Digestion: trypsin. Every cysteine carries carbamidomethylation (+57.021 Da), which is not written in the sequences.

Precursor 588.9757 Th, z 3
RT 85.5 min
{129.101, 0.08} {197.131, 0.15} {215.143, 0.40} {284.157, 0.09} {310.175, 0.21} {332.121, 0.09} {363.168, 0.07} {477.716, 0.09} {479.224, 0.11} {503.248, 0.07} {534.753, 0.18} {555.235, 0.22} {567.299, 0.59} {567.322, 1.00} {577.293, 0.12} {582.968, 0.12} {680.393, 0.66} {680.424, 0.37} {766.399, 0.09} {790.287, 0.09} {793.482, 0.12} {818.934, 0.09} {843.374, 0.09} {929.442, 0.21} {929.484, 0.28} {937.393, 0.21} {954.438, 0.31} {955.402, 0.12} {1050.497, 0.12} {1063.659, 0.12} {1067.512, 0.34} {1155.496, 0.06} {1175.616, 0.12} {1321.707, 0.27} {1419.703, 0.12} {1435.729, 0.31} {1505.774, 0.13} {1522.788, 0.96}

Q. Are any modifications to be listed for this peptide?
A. No, none.

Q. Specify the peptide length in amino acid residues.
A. A total of 15 residues.

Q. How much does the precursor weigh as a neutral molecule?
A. That works out to 1763.905 Da: (m/z − 1.00728) × 3.

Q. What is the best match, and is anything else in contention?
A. ELSNEERNLLSVAYK
Estimated confidence: 99%
Competing matches: -

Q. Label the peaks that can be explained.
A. y5 567.32, y13 1522.79, y6 680.39, a2 215.14, b9-H2O 1067.51, y12 1435.73, b8-H2O 954.44, y11 1321.71, b5-H2O 555.24, y2 310.18, b9-NH3++ 534.75, y13-NH3 1505.77, y7 793.48, precursor-H2O+++ 582.97, b8-NH3 955.40, y5++ 284.16, b8-H2O++ 477.72, y1-H2O 129.10

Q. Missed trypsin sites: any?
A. 1, located after R7.

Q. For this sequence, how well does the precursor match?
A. The calculated m/z is 588.9757, so the error is -0.1 ppm.

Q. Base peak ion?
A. m/z 567.322: y5, the last 5 residues (SVAYK), charge 1+.

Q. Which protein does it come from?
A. Tyrosine 3-monooxygenase/tryptophan 5-monooxygenase activation protein theta polypeptide (D915_008637, A0A4E0RXJ7), residues 115 to 129 (shared; other genes: 2).